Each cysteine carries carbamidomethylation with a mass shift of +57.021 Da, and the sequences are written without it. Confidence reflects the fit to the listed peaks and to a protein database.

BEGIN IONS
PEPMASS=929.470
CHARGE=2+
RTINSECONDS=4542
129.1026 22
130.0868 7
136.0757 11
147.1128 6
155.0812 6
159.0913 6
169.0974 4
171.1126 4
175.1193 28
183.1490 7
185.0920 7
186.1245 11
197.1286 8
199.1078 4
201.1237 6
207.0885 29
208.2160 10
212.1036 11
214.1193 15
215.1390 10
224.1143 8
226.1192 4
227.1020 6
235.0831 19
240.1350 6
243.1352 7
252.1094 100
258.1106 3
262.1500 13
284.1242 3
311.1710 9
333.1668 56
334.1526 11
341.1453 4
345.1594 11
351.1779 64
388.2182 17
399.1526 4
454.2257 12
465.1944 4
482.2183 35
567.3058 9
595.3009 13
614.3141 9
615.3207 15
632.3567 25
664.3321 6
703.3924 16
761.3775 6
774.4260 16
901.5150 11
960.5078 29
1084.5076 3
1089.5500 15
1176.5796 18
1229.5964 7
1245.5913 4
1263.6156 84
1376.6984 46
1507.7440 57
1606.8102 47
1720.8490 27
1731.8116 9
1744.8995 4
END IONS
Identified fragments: 175.1193 y1 +R, 632.3567 y5, 703.3924 y6 +A, 774.4260 y7 +A, 960.5078 y8 +W, 1089.5500 y9 +E, 1176.5796 y10 +S, 1263.6156 y11 +S, 1376.6984 y12 +I, 1507.7440 y13 +M, 1606.8102 y14 +V, 1720.8490 y15 +N, 252.1094 b2 +HN, 351.1779 b3 +V, 482.2183 b4 +M, 595.3009 b5 +I, 615.3207 y5-NH3, 235.0831 b2-NH3, 333.1668 b3-H2O, 334.1526 b3-NH3, 465.1944 b4-NH3, 224.1143 a2, 454.2257 a4, 567.3058 a5, 169.0974 internal AP, 186.1245 internal NV-CO, 201.1237 internal IS, 212.1036 internal PN, 214.1193 internal NV, 240.1350 internal AAP, 311.1710 internal PNV, 345.1594 internal NVM, 159.0913 immonium W
Rank 1: HNVMISSEWAAPNVFR 0.99
Mods: none
Calculated mass: 1856.8992 Da
Backbone bonds with an ion: 12 of 15
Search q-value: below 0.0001
Protein match: Methanethiol oxidase (SELENBP1, A0ABI7Z859)
Species: Felis catus
Observed mass: 1856.925 Da
Residues whose order the peaks leave open: P12-F15

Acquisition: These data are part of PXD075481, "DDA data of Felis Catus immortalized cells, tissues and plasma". This one is from Felis catus. Proteolysis was carried out with trypsin. For these measurements the instrument was Q Exactive HF and fragmentation was done by HCD.